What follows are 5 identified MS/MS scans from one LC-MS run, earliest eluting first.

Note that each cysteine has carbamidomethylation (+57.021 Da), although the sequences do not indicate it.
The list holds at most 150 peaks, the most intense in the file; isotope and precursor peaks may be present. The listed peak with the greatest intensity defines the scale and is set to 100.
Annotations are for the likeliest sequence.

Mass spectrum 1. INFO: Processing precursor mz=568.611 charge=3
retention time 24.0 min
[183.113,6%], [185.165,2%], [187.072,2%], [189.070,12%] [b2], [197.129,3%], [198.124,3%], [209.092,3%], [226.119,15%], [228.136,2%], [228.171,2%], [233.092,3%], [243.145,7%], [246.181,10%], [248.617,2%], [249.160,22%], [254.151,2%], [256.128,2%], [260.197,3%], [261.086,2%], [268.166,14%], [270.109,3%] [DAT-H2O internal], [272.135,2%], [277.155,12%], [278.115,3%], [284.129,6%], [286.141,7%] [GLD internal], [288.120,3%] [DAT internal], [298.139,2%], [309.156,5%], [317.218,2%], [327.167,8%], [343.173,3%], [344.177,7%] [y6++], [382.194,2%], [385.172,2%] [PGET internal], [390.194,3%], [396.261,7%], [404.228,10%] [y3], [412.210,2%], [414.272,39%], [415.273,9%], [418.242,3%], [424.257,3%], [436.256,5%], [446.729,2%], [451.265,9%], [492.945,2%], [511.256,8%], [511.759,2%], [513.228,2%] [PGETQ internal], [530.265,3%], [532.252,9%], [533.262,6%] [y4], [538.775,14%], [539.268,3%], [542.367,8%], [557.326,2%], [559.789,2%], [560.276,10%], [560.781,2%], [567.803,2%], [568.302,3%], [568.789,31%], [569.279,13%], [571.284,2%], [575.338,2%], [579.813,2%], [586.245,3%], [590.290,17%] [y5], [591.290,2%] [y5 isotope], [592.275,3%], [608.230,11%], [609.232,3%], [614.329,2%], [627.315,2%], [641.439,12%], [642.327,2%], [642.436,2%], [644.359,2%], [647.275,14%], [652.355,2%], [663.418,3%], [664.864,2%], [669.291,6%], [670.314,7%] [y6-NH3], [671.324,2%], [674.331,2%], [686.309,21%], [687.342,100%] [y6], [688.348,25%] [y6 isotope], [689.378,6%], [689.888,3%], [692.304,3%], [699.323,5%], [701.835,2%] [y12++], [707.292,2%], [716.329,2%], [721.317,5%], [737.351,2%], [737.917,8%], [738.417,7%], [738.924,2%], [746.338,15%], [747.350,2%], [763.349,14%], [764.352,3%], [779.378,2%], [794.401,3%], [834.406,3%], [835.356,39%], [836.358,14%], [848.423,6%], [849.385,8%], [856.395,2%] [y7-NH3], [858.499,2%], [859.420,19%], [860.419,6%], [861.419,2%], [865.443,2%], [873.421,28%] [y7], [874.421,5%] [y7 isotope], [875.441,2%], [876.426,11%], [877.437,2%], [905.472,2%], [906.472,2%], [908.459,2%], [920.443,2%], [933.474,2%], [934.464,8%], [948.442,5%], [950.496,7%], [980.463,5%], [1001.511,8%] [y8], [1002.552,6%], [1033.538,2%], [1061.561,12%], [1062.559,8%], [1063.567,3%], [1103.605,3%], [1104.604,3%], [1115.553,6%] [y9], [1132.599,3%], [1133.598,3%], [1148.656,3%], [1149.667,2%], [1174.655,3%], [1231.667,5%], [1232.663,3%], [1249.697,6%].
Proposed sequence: MGLDATNKWPGETQR - 0.99

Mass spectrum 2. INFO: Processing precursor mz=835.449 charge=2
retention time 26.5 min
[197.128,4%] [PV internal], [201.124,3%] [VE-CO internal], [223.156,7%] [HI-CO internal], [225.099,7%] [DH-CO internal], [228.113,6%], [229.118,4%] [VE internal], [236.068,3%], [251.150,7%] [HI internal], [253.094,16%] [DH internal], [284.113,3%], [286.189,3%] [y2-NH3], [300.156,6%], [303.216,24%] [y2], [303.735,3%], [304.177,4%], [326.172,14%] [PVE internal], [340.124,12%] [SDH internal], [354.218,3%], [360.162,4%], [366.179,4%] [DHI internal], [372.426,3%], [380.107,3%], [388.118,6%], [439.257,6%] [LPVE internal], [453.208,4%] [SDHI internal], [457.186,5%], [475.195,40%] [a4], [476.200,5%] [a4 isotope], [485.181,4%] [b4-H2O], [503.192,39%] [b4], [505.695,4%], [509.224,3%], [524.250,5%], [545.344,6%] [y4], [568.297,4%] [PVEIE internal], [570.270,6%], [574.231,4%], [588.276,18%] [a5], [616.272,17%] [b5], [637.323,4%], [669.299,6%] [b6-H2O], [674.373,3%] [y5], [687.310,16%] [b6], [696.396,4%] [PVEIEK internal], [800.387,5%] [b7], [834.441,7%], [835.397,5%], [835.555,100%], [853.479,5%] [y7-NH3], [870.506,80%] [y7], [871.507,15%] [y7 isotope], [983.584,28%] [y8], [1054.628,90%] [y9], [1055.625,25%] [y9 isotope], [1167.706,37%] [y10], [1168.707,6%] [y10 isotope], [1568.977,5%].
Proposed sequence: YSDHIALPVEIEKR - 0.99

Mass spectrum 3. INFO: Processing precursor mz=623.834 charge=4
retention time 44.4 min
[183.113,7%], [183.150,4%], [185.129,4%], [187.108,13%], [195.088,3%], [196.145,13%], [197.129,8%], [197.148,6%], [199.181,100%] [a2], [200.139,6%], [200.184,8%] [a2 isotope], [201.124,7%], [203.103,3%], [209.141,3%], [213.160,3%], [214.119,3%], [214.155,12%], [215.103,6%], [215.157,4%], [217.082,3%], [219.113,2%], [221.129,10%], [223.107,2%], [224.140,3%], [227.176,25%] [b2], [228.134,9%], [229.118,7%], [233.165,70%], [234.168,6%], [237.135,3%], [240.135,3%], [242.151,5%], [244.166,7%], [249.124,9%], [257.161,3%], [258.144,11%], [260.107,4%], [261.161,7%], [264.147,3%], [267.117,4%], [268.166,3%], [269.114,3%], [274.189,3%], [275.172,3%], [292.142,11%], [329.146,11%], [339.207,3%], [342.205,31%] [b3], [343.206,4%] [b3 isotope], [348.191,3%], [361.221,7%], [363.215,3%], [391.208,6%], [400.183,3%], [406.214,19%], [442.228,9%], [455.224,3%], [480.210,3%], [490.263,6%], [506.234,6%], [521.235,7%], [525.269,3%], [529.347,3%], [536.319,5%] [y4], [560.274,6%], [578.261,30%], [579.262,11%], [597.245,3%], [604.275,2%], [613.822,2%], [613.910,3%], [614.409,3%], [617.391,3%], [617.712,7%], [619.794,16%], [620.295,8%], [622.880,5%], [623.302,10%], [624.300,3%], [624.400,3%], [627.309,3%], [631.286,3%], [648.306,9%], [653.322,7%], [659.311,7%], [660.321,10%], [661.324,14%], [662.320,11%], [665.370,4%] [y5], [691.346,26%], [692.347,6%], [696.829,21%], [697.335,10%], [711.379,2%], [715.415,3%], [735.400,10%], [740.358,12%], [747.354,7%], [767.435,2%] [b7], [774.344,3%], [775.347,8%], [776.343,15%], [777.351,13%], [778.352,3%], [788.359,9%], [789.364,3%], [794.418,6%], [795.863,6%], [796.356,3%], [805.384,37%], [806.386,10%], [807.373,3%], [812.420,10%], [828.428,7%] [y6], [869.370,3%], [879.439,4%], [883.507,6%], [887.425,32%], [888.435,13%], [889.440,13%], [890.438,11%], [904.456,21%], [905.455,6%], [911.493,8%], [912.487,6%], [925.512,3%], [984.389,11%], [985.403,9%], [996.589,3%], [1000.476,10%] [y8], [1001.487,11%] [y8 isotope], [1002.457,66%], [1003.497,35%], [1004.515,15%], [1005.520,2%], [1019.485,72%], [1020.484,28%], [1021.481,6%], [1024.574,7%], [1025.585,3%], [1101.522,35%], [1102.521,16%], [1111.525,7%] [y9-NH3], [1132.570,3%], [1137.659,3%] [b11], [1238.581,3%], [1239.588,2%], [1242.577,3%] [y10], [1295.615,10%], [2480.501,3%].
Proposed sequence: LLDTRPAIGTVLNQGDYENFKK - 0.90

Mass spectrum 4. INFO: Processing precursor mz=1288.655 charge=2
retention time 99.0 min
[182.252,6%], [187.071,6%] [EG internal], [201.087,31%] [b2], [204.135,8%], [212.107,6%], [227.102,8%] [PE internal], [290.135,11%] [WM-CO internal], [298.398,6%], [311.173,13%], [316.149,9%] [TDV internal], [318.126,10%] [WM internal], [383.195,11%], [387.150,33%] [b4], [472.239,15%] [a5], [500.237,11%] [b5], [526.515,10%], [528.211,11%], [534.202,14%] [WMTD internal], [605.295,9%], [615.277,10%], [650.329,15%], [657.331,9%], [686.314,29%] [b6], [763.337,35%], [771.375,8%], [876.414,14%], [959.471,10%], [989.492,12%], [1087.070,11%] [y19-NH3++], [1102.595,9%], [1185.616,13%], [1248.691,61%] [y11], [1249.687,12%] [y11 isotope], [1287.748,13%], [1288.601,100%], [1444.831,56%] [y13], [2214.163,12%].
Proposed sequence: AEEGIWMTDVPVPELGHNDLLIK - 0.90

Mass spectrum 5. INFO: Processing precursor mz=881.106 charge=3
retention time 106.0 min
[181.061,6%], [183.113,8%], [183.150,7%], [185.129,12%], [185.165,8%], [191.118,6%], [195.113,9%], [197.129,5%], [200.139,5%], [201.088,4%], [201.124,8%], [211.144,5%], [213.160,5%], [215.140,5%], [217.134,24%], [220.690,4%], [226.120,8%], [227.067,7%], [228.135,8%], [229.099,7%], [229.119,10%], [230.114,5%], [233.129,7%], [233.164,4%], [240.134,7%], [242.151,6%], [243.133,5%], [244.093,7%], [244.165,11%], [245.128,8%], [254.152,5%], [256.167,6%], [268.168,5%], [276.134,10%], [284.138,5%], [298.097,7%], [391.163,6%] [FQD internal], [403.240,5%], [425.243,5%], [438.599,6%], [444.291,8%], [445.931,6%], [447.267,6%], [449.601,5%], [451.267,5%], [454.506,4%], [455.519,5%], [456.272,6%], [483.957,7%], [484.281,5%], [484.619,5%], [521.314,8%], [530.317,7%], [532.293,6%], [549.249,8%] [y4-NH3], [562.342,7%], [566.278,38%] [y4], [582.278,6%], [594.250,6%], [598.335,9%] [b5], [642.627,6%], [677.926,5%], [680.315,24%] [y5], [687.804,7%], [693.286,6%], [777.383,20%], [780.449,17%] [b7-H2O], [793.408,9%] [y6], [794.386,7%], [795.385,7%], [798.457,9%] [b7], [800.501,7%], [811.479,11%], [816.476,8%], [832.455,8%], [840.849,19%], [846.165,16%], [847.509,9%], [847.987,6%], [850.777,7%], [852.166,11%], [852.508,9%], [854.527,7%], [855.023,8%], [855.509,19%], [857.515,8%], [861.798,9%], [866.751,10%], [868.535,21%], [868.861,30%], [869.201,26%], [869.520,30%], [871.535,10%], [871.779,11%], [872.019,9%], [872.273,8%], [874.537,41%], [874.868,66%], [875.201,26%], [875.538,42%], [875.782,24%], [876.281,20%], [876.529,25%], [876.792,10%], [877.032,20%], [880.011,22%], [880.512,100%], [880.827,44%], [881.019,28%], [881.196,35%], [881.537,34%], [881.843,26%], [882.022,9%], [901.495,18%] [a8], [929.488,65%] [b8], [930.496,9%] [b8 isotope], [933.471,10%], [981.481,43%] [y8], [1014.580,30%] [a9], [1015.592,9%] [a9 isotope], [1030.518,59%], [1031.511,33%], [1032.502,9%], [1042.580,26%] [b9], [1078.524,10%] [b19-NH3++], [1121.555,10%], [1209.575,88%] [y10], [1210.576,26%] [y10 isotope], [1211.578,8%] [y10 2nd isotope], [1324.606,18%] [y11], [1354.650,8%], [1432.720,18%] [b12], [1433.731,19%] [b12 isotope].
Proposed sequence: LRAEQISMIFQDPMTSLNPYMR - 0.90

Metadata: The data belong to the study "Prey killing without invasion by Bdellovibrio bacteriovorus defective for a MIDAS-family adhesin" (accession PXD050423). Proteomics of empty E. coli prey bdelloplasts left after predation by a Bdellovibrio bacteriovorus mutant lacking the MIDAS adhesin gene bd0875. The aim was to show that predator proteins secreted during failed invasion remain in the dead prey. A single enriched sample was analysed. The sample: organism: Escherichia coli prey with Bdellovibrio bacteriovorus predator; strain: B. bacteriovorus HD100 Δbd0875 on E. coli S17-1; material: empty bdelloplasts enriched by Percoll gradient; genotype: predator deletion of bd0875 (MIDAS adhesin). The sample was digested using trypsin. Run on Q Exactive, fragmented with HCD.